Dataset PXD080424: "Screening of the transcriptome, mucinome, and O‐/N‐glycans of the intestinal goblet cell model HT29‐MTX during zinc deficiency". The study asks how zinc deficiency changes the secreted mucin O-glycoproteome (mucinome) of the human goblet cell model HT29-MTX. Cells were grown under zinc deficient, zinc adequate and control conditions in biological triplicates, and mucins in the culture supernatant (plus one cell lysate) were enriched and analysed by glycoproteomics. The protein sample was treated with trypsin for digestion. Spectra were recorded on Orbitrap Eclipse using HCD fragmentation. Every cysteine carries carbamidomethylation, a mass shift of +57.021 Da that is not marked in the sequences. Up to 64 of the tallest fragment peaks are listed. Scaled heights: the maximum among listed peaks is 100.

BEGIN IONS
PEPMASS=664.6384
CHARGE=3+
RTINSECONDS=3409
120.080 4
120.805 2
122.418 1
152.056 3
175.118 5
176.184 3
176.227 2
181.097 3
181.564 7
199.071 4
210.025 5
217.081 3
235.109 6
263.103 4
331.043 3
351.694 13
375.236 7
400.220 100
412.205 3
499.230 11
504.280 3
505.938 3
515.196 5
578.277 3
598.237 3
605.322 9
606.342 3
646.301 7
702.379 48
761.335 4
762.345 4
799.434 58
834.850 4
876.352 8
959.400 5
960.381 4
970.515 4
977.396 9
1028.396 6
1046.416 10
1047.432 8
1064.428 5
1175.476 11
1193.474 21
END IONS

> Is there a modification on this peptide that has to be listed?
No, nothing to report.

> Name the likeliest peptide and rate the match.
DFVHFDDTSEPPTETVR (99%)

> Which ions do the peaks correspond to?
imm. F at 120.080 | y1 at 175.118 | DT-H2O internal at 199.071 | DT internal at 217.081 | a2 at 235.109 | b2 at 263.103 | y6 2+ at 351.694 | y3 at 375.236 | y7 2+ at 400.220 | b4 at 499.230 | y4 at 504.280 | y5 at 605.322 | b5 at 646.301 | y6 at 702.379 | b6 at 761.335 | y7 at 799.434 | b7 at 876.352 | b8-H2O at 959.400 | b8 at 977.396 | b9-H2O at 1046.416 | b9 at 1064.428 | b10-H2O at 1175.476 | b10 at 1193.474